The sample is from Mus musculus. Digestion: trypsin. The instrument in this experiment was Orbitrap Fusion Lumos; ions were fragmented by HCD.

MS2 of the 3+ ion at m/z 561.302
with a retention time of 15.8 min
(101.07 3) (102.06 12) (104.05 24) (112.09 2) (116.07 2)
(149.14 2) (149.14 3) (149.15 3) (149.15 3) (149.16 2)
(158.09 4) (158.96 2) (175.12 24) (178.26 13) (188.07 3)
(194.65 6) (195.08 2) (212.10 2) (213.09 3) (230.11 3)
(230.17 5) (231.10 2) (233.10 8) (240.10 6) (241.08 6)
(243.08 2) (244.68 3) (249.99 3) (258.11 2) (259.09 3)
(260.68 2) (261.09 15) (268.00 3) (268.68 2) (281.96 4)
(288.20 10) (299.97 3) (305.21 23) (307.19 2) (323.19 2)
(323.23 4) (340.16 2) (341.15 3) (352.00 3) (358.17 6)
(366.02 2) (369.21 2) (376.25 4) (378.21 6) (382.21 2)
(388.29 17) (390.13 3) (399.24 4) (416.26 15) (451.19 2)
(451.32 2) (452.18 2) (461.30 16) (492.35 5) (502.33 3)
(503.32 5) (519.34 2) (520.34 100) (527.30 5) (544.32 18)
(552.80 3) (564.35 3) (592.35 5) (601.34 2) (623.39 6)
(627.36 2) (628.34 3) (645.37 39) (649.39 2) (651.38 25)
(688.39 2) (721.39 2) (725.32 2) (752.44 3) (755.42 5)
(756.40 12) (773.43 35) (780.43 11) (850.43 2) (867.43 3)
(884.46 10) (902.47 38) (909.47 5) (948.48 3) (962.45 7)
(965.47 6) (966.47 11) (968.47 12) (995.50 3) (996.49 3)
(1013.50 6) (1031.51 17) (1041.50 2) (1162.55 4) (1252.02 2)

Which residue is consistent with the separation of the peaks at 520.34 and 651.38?
Gap: 131.04 | Match: methionine (M) | Residue mass: 131.04

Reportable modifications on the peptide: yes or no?
Yes, specifically a TMTpro tag on K2.

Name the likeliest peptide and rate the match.
* SK[TMTpro]MEEQTQQIR	0.99

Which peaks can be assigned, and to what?
101.07 is imm(Q), 102.06 is imm(E), 104.05 is imm(M), 112.09 is imm(R-17), 158.09 is y1-17, 175.12 is y1, 212.10 is int(QT-18), 230.11 is int(QT), 231.10 is int(EE-28), 233.10 is int(ME-28), 240.10 is int(EQ-18), 241.08 is int(EE-18), 243.08 is int(ME-18), 258.11 is int(EQ), 259.09 is int(EE), 260.68 is b2^2+, 261.09 is int(ME), 288.20 is y2, 305.21 is whole tag, 323.19 is y5^2+, 340.16 is int(QTQ-18), 358.17 is int(QTQ), 378.21 is y6-18^2+, 382.21 is b4-17^2+, 390.13 is int(MEE), 399.24 is y3-17, 416.26 is y3, 492.35 is a2, 502.33 is b2-18, 503.32 is b2-17, 520.34 is b2, 527.30 is y4-17, 544.32 is y4, 564.35 is int(K[TMTpro]M), 623.39 is a3, 627.36 is y5-18, 628.34 is y5-17, 645.37 is y5, 651.38 is b3, 752.44 is a4, 755.42 is y6-18, 756.40 is y6-17, 773.43 is y6, 780.43 is b4, 884.46 is y7-18, 902.47 is y7, 909.47 is b5, 1013.50 is y8-18, 1031.51 is y8, 1162.55 is y9

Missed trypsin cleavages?
1 missed: after K2.